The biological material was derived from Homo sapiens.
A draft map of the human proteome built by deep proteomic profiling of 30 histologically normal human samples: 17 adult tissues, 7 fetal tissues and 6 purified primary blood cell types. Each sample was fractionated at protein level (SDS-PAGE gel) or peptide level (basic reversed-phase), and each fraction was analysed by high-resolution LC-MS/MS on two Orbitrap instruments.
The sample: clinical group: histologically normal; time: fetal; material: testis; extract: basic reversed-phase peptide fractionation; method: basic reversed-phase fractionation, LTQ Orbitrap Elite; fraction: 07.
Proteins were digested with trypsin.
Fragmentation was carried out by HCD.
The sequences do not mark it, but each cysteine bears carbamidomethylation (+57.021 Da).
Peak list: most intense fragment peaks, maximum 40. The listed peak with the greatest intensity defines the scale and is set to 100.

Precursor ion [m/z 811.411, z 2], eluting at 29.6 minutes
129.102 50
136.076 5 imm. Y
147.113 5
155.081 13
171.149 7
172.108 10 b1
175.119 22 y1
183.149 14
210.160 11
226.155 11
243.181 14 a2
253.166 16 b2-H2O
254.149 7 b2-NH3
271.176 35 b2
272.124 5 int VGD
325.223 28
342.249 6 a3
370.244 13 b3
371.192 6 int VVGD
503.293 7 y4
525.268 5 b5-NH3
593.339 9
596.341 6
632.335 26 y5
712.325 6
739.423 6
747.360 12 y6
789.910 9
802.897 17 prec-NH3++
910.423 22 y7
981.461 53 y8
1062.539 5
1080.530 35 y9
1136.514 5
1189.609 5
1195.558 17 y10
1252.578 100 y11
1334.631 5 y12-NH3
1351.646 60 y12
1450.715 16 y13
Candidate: (carb)-KVVGDVAYDEAKER
Confidence: 99%
PTMs: carbamylation on the N-terminus
Elemental formula: C69H112N20O25
From protein: C-1-tetrahydrofolate synthase, cytoplasmic (MTHFD1, P11586)
Protein's organism: Homo sapiens
Observed mass: 1620.807 Da
Residues the ladder does not order: A11-E13